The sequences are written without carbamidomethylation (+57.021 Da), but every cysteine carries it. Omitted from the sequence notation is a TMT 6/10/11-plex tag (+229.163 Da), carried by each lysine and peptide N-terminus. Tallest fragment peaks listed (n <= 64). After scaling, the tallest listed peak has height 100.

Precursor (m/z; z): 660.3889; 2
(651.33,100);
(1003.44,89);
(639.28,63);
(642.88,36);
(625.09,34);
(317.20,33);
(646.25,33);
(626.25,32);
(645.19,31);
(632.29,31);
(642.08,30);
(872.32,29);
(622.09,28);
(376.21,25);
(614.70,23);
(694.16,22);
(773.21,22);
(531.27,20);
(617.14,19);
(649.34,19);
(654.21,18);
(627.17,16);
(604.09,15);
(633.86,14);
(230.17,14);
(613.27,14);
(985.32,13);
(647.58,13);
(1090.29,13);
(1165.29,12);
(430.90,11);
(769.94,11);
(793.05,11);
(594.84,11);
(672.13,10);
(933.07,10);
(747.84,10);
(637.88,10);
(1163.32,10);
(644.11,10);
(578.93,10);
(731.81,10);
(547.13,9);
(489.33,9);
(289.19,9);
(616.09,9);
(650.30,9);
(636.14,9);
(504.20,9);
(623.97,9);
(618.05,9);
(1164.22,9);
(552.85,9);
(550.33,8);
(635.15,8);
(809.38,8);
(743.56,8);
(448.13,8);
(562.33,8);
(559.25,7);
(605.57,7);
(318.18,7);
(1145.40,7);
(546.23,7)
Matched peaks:
448.13	y3
547.13	y4
694.16	y5
793.05	y6
1003.44	y8
317.20	b1
773.21	b5
872.32	b6
985.32	b7
1145.40	b8
289.19	a1
651.33	prec-H2O^2+
Peptide candidates:
1. SPLVFVLCR (99%)
Molecular formula: C58[13C]4H103N14[15N]O14S
Error: -0.1 ppm
Intensity explained: 30%
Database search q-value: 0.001
Precursor neutral mass: 1318.763 Da
Order not shown by the fragments: P2-L3

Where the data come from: The material is from Mus musculus. The digestion used trypsin. Fragmentation was carried out by CID. Low-resolution MS/MS; allow 0.5 m/z on fragment masses.